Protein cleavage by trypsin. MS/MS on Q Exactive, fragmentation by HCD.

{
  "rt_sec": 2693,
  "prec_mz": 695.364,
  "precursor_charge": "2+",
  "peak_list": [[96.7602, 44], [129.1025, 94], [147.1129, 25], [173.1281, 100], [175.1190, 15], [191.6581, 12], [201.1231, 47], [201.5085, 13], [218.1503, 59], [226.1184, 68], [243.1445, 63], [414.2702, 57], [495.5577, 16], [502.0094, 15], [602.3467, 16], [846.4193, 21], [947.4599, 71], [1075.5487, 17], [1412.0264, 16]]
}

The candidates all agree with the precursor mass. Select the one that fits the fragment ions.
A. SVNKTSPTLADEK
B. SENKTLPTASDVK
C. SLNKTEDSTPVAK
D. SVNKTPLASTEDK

Option: C; peptide: SLNKTEDSTPVAK. b and y ions matched to peaks: 1 for A, 1 for B, 8 for C and 1 for D.

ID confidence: 99%
Assignments:
129.1025 y1-H2O
147.1129 y1
173.1281 a2
201.1231 b2
218.1503 y2
243.1445 internal-NK
414.2702 y4
602.3467 y6
846.4193 y8
947.4599 y9
1075.5487 y10